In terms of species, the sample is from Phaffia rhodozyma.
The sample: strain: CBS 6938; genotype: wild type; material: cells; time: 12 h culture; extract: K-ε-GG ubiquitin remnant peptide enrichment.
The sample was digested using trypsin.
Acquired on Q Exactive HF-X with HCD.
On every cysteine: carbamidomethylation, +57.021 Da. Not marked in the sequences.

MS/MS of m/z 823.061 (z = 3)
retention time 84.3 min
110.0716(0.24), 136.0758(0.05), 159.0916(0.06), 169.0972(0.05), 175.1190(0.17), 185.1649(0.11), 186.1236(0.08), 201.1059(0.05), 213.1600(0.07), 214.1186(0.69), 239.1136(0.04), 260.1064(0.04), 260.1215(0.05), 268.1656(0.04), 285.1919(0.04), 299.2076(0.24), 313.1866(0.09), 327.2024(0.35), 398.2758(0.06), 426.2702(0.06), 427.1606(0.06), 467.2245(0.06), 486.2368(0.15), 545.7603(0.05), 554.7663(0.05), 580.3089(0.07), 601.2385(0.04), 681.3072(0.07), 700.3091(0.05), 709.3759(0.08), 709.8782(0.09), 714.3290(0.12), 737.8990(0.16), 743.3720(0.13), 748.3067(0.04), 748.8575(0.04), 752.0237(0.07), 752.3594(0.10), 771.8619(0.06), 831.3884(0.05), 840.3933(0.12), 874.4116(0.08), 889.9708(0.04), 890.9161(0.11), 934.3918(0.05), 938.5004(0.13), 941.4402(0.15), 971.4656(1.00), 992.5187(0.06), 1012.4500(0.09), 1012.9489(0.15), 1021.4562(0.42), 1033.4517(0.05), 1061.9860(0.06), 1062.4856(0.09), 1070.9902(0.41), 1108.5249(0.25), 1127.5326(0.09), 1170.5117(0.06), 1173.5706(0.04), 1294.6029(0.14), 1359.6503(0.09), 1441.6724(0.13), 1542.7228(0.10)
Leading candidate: GGVIVCTTHTFWHPMYLYER - 99%
Modified residues: only the fixed ones
Chemical formula: C114H163N29O29S2
Calculated mass: 2466.1613 Da
Intensity explained: 82%
Backbone bonds with an ion: 16 of 19
Taxon: Phaffia rhodozyma
Observed mass: 2466.161 Da
Order not shown by the fragments: G1-V3, Y18-E19
Identified fragments: y7 = 971.4656 | b3 = 214.1186 | y15^2 = 1021.4562 | y16^2 = 1070.9902 | b4 = 327.2024 | y8 = 1108.5249 | imm(H) = 110.0716 | a4 = 299.2076 | y1 = 175.1190 | y14^2 = 941.4402 | y15-17^2 = 1012.9489 | y7^2 = 486.2368 | y9 = 1294.6029 | y10 = 1441.6724 | y5 = 743.3720 | y12^2 = 840.3933 | y13^2 = 890.9161 | VI-28 internal = 185.1649 | y11 = 1542.7228 | y17^3 isotope = 752.3594 | b12 = 1359.6503 | y16-17^2 = 1062.4856 | y17^2 = 1127.5326 | y15-18^2 = 1012.4500 | a3 = 186.1236 | y6 = 874.4116 | VI internal = 213.1600 | y4 = 580.3089 | y17^3 = 752.0237 | a5 = 398.2758 | b5 = 426.2702 | imm(W) = 159.0916 | y16-18^2 = 1061.9860 | y3 = 467.2245 | y11^2 = 771.8619 | imm(Y) = 136.0758 | y12-18^2 = 831.3884 | y8^2 = 554.7663 | y8-18^2 = 545.7603 | b13^2 = 748.8575 | VC internal = 260.1064 | TH internal = 239.1136 | b11 = 1173.5706